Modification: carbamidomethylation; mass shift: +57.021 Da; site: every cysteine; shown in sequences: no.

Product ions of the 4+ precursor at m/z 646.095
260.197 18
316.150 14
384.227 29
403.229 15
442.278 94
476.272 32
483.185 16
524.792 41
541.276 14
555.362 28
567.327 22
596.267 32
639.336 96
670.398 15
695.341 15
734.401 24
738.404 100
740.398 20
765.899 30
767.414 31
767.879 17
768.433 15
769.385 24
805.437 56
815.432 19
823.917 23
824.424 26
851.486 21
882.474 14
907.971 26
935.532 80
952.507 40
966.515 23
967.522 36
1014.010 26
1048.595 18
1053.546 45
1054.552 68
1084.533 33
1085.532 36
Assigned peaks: 442.278 = y4 | 555.362 = y5 | 670.398 = y6 | 384.227 = y7 2+ | 935.532 = y9 | 765.899 = y14 2+ | 815.432 = y15 2+ | 734.401 = b6 | 805.437 = b7 | 952.507 = b8 | 823.917 = b14 2+ | 907.971 = b16 2+ | 1014.010 = b18 2+ | 316.150 = internal-VSE | 483.185 = internal-SEEH | 824.424 = b14 2+ M+1
Top candidate: FRPYLGAFVSEEHLPAPDLPVAR, probability 90%
Molecular formula: C121H181N31O32
Protein: Beta-ketoacyl synthase N-terminal domain-containing protein (MXAN_2097, Q1DAJ8)
Protein positions: 44-66
Taxon: Myxococcus xanthus
Observed mass: 2580.351 Da

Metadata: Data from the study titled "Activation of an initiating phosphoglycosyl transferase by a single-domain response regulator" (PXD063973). The origin of the sample is Myxococcus xanthus DK 1622. Peptides were produced with trypsin as the protease. Acquired on Orbitrap Exploris 480 with HCD.